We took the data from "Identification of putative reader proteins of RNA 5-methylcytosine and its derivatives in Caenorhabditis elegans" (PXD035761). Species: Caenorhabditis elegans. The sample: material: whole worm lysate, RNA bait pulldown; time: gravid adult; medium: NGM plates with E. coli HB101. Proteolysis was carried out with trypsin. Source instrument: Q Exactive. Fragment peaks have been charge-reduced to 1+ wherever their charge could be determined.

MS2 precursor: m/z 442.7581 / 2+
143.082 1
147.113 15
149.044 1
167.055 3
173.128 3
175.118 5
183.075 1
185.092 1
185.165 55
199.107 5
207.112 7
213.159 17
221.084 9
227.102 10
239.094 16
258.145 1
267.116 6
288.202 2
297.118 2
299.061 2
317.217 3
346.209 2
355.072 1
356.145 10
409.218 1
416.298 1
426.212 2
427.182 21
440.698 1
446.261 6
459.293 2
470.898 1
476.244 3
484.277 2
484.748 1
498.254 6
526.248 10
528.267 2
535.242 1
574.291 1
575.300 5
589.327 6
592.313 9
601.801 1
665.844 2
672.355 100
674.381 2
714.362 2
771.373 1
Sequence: VLPEQ[Deamidated]AVK, 98%
Modified residues: deamidation on Q5; Calculated mass: 883.5015 Da; Precursor error: +0.2 ppm; Cleavages seen: 5 of 7; Species: Caenorhabditis elegans; Neutral mass: 883.502 Da; Order taken from the database: V1-L2, A6-V7
Peak labels: y1 = 147.113; y3 = 317.217; y4 = 446.261; y5 = 575.300; y6 = 672.355; b2 = 213.159; a2 = 185.165; internal PE-CO = 199.107; internal PE = 227.102; internal PEQ[Deamidated] = 356.145; internal PEQ[Deamidated]A = 427.182; internal PEQ[Deamidated]AV = 526.248